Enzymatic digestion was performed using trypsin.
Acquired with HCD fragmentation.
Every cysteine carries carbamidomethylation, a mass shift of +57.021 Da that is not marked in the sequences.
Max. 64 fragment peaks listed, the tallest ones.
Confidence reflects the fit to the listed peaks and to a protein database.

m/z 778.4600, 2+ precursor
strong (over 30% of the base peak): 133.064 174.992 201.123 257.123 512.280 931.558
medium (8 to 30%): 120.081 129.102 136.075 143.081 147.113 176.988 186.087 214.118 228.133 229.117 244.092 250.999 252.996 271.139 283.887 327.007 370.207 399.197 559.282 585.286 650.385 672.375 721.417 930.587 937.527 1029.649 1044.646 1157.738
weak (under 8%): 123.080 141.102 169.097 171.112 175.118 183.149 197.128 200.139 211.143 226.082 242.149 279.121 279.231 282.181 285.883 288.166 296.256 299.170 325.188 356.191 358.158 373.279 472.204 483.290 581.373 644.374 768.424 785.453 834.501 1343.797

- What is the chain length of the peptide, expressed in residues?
  14 residues long.

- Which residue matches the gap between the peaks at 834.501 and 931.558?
  Gap 97.057: proline (P), residue mass 97.053.

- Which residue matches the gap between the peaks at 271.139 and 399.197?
  Delta = 128.058; match: glutamine (Q) (residue mass 128.059).

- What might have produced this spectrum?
  1. (+43.01)-VAGQLLPLAYNLLK | confident

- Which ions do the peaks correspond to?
  931.558 y8; 257.123 int(AGQ); 512.280 b5; 399.197 b4; 1044.646 y9; 214.118 b2; 271.139 b3; 143.081 b1; 370.207 int(AGQL); 129.102 y1-18; 650.385 y5; 147.113 y1; 721.417 y6; 559.282 int(PLAYN); 136.075 Imm-Y; 373.279 y3; 299.170 int(GQL); 834.501 y7; 282.181 int(PLA)